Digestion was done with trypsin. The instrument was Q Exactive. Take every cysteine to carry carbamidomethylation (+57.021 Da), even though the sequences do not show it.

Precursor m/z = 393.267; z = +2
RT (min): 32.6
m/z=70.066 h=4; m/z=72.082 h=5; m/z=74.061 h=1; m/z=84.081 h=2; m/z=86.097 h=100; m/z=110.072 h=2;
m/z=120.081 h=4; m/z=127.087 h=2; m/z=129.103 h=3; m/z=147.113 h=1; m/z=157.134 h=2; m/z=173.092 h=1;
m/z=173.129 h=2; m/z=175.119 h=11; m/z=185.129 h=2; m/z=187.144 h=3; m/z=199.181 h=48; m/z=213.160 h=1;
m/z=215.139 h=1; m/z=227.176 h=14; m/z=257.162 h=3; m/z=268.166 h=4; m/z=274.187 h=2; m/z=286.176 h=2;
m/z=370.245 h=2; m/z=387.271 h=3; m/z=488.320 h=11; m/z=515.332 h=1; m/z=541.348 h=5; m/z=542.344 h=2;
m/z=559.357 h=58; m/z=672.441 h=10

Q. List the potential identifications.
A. LLATLVR, high, 99%

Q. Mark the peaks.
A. {"86.10": "Imm-L/I", "559.36": "y(5)", "199.18": "a(2)", "227.18": "b(2)", "488.32": "y(4)", "175.12": "y(1)", "672.44": "y(6)", "541.35": "y(5)-H2O", "72.08": "Imm-V", "268.17": "internal LAT-H2O", "187.14": "internal TL-CO", "257.16": "y(2)-NH3", "387.27": "y(3)", "157.13": "internal LA-CO", "274.19": "y(2)", "286.18": "internal LAT", "185.13": "internal LA", "370.25": "y(3)-NH3", "215.14": "internal TL", "74.06": "Imm-T", "213.16": "internal LV", "173.09": "internal AT"}

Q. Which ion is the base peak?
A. m/z 86.097 is identified as Imm-L/I, representing the immonium ion of leucine or isoleucine.